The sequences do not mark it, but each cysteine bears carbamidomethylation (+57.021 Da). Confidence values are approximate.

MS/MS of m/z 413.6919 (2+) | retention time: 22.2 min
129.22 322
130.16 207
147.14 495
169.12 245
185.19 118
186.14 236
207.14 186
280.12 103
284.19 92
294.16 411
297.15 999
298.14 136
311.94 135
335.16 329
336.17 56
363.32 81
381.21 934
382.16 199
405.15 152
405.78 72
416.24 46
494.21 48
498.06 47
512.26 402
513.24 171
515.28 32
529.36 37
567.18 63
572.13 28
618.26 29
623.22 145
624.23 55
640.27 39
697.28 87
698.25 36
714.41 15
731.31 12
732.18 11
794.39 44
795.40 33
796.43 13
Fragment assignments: 147.14 y_1 | 294.16 y_2 | 381.21 y_3 | 512.26 y_4 | 640.27 y_5 | 697.28 y_6 | 129.22 y_1-H2O | 494.21 y_4-H2O | 623.22 y_5-NH3 | 169.12 b_2-H2O | 297.15 b_3-H2O | 515.28 b_5-H2O | 382.16 y_3 13C | 513.24 y_4 13C | 624.23 y_5-NH3 13C | 698.25 y_6 13C
Matches:
1. EGQMSFK [0.99]
Modified residues: none | Formula: C35H55N9O12S | Calculated monoisotopic mass: 825.3691 Da | Mass error: +0.2 ppm | Matched intensity: 67% | Backbone bonds with an ion: 6 of 6 | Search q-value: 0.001 | Species: Mus musculus | Measured neutral mass: 825.369 Da | Order not shown by the fragments: none

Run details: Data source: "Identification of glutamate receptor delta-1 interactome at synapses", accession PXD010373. Biological source: Mus musculus. The study maps proteins that bind the glutamate receptor delta-1 (GluD1) at developing synapses, to explain how it organises inhibitory synapses. GluD1 was immunoprecipitated from synaptic membrane fractions of postnatal day 15 mouse brains in three independent replicates, each compared with a control pull-down using total rabbit IgG. Recorded for this sample: strain: Swiss; material: brain synaptic membrane fraction; time: postnatal day 15; extract: immunoprecipitation, on-bead tryptic digest. The protease here was trypsin. Instrument used: Orbitrap Fusion Lumos. Fragmentation used: HCD. Fragment m/z values are accurate only to about 0.5.